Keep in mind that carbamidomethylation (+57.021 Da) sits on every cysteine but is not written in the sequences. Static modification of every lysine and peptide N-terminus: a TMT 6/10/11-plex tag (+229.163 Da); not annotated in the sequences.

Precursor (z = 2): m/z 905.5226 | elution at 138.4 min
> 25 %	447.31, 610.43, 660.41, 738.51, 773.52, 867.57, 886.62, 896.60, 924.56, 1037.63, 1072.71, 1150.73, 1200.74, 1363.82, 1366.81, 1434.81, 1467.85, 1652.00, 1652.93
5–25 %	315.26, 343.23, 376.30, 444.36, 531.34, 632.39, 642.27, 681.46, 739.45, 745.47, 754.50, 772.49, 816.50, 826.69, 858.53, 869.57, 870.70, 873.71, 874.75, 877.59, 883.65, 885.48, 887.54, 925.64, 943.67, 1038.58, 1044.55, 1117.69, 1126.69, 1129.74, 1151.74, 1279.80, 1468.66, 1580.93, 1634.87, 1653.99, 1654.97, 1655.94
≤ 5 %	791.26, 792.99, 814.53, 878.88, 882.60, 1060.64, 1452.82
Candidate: LTSELLGEGAYAK
Certainty: very high
Could also be: none found
Modifications: only the fixed ones
Share of listed intensity explained: 79%
Cleavages seen: 12 of 12
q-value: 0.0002
Organism: Homo sapiens
Ion assignments: 924.56: y7; 886.62: b6; 738.51: y5; 773.52: b5; 1072.71: b8; 1037.63: y8; 660.41: b4; 1467.85: y12; 1150.73: y9; 896.60: precursor-H2O 2+; 1363.82: b11; 1434.81: b12; 1366.81: y11; 610.43: y3; 1200.74: b10; 867.57: y6; 447.31: y2; 943.67: b7; 376.30: y1; 1129.74: b9; 1279.80: y10; 869.57: b6-NH3; 887.54: b6 isotope; 343.23: b1; 681.46: y4; 745.47: a5; 531.34: b3; 444.36: b2; 632.39: a4; 315.26: a1; 1151.74: y9 isotope; 858.53: a6; 739.45: y5 isotope; 1468.66: y12 isotope; 1038.58: y8 isotope; 870.70: b6-NH3 isotope

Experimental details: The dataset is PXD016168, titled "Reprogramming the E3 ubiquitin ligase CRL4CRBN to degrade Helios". The sample was prepared from Homo sapiens. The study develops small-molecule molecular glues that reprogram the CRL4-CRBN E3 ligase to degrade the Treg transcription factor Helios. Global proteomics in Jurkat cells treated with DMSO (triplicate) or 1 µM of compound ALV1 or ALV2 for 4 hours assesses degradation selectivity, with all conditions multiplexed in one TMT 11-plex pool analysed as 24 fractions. The sample: run type: fraction series; strain: Jurkat; material: cells; health: T-cell acute lymphoblastic leukemia cell line; time: 4 hours; tmt channels: vehicle (DMSO) x3, ALV1 1 µM, ALV2 1 µM; fraction: 15. Cleavage enzyme: trypsin. Fragmentation by CID; spectra measured on Orbitrap Fusion Lumos. The fragment scans are low resolution (about ±0.5 m/z).